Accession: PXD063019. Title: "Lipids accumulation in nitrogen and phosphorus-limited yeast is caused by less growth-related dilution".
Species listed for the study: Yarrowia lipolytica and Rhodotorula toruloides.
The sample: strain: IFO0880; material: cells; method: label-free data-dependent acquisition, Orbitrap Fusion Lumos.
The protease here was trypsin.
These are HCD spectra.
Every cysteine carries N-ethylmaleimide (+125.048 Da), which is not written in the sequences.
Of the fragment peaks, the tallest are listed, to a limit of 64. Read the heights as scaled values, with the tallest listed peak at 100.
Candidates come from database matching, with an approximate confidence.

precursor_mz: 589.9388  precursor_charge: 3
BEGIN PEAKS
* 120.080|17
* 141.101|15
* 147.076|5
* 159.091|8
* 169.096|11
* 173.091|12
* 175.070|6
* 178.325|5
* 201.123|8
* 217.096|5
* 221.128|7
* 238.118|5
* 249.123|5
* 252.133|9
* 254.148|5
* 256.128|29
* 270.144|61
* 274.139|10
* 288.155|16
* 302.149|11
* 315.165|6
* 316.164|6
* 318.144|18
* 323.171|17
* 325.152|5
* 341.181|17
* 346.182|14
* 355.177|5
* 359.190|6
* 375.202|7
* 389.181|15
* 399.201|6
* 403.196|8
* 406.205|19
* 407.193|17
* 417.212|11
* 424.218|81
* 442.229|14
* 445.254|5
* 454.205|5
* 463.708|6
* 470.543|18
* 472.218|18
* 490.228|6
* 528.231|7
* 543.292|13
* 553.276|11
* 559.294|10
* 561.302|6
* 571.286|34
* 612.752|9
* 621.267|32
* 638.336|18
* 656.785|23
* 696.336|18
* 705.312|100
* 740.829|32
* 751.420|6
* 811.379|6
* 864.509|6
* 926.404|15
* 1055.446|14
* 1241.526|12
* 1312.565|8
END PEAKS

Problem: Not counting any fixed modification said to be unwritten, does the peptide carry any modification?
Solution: Modifications to report: none.

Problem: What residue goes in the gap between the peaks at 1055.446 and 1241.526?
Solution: Measured gap 186.080 versus residue mass 186.079: a match to tryptophan (W).

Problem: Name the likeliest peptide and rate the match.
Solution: SSIAPAWEDDHNVGGGR
Chance of being right: 99%

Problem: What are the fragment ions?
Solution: 141.101 [internal-AP-CO] | 147.076 [a2] | 159.091 [imm. W] | 169.096 [internal-AP] | 175.070 [b2] | 201.123 [internal-SI] | 270.144 [b3-H2O] | 288.155 [b3] | 341.181 [b4-H2O] | 346.182 [y4] | 355.177 [internal-PAW] | 359.190 [b4] | 445.254 [y5] | 463.708 [y9++] | 528.231 [y10++] | 559.294 [y6] | 612.752 [y11-NH3++] | 621.267 [y11++] | 656.785 [y12++] | 705.312 [y13++] | 740.829 [y14++] | 811.379 [y8] | 926.404 [y9] | 1055.446 [y10] | 1241.526 [y11] | 1312.565 [y12]
Another precursor seems to contribute: NSILLPHTAGR [z=2] - 315.165 [b3] | 638.336 [y6] | 751.420 [y7] | 864.509 [y8]